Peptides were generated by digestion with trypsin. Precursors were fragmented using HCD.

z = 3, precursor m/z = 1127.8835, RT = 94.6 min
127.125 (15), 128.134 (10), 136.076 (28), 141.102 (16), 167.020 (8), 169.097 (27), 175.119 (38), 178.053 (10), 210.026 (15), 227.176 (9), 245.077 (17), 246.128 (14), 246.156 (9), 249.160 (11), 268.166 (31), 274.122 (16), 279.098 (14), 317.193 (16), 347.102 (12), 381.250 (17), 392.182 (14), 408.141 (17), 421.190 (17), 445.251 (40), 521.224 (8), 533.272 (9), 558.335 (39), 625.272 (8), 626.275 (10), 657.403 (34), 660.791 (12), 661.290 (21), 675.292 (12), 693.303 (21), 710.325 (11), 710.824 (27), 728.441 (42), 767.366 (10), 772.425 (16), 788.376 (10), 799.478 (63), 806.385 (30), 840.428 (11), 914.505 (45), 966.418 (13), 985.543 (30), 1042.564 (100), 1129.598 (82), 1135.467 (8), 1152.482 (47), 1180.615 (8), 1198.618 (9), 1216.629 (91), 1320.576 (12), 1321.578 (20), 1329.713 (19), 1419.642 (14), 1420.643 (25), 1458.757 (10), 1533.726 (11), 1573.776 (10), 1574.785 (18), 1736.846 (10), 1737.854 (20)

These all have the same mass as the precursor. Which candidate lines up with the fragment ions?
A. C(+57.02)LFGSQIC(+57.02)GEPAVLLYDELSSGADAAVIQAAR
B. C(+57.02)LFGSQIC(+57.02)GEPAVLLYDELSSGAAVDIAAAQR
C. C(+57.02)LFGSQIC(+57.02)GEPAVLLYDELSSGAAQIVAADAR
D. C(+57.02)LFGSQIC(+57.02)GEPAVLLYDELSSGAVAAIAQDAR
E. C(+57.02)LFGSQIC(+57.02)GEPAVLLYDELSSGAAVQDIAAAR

(A)
Count the b and y ions that match: 25 for A, 19 for B, 19 for C, 19 for D and 20 for E.

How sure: very high
Labelled peaks:
ion	m/z
imm. Y	136.076
internal-PA-CO	141.102
internal-PA	169.097
y1	175.119
internal-LL	227.176
internal-DE	245.077
a2	246.128
y2	246.156
internal-PAV	268.166
b2	274.122
internal-YD	279.098
y3	317.193
internal-C(+57.02)GE	347.102
internal-PAVL	381.250
internal-LYD	392.182
internal-YDE	408.141
b3	421.190
y4	445.251
internal-LYDE	521.224
y5	558.335
y6	657.403
b6-H2O	675.292
b6	693.303
y7	728.441
b7-H2O	788.376
y8	799.478
b7	806.385
y9	914.505
b8	966.418
y10	985.543
y11	1042.564
y12	1129.598
b10	1152.482
y13-H2O	1198.618
y13	1216.629
b12	1320.576
b12 isotope	1321.578
y14	1329.713
b13	1419.642
y15	1458.757
y16	1573.776
y16 isotope	1574.785
y17	1736.846
y17 isotope	1737.854